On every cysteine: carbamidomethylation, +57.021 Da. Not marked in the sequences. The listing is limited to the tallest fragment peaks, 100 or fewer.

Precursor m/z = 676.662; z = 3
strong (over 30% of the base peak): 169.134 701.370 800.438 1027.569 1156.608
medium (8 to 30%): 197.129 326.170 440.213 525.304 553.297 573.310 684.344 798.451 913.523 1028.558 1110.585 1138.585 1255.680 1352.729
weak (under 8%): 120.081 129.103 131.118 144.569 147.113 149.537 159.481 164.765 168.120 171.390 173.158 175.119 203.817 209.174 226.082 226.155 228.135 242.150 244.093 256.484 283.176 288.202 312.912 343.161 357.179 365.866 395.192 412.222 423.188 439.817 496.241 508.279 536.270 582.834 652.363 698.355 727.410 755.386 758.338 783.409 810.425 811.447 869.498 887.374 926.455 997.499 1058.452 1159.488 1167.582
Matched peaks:
  147.113 y(1)
  496.241 y(4)
  758.338 y(6)
  887.374 y(7)
  1058.452 y(9)
  1159.488 y(10)
  727.410 b(7)
  798.451 b(8)
  869.498 b(9)
  1027.569 b(11)
  129.103 y(1)-H2O
  684.344 b(14)-H2O^2
  120.081 F immonium
Peptide call: LGPKPFSAATGNEDFSFDK
ID confidence: 90%
PTMs: none
Molecular formula: C92H134N22O30
Monoisotopic mass: 2026.9636 Da
Intensity explained: 13%
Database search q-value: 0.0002

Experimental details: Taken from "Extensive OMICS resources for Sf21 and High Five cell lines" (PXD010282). Species listed for the study: Spodoptera frugiperda and Trichoplusia ni. Sample details: strain: High Five; material: cells; extract: tryptic peptides, high pH reversed-phase prefractionated; method: MaxQuant Andromeda peak list, HCD FTMS. Enzyme used for proteolysis: trypsin. Fragment peaks have been charge-reduced to 1+ wherever their charge could be determined.